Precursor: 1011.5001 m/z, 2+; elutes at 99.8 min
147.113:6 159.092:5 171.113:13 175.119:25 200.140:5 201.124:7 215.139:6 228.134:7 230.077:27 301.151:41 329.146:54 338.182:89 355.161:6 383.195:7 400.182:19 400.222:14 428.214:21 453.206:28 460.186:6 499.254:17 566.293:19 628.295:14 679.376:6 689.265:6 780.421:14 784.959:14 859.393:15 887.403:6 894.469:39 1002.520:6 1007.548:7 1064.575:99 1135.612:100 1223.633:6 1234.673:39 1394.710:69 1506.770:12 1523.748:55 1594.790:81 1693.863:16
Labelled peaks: 175.119 = y1; 338.182 = y2; 453.206 = y3; 566.293 = y4; 679.376 = y5; 780.421 = y6; 894.469 = y7; 1007.548 = y8; 1064.575 = y9; 1135.612 = y10; 1234.673 = y11; 1394.710 = y12; 1523.748 = y13; 1594.790 = y14; 1693.863 = y15; 230.077 = b3; 329.146 = b4; 428.214 = b5; 499.254 = b6; 628.295 = b7; 887.403 = b9; 301.151 = a4; 400.222 = a5; 859.393 = a9; 171.113 = internal VA; 200.140 = internal LN-CO; 215.139 = internal TL; 228.134 = internal LN; 460.186 = internal VAEC[+57.0215]
Hits:
* GGDVVAEC[+57.0215]VAGLNTLIDYR	confident, 99%
Modifications: carbamidomethylation on C8
Error: -1.6 ppm
Explained intensity: 91%
Cleavages seen: 16 of 18
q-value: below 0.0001
Protein match: GTPase Obg (obgE, A0ABX6EN74)
Precursor neutral mass: 2020.986 Da
Order taken from the database: G1-D3

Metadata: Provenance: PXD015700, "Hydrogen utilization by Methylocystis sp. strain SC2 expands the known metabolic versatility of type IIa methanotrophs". Sample source (organism): Methylocystis hydrogenophila. Sample conditions: strain: SC2; material: cells. Digestion enzyme: trypsin. For these measurements the instrument was Q Exactive.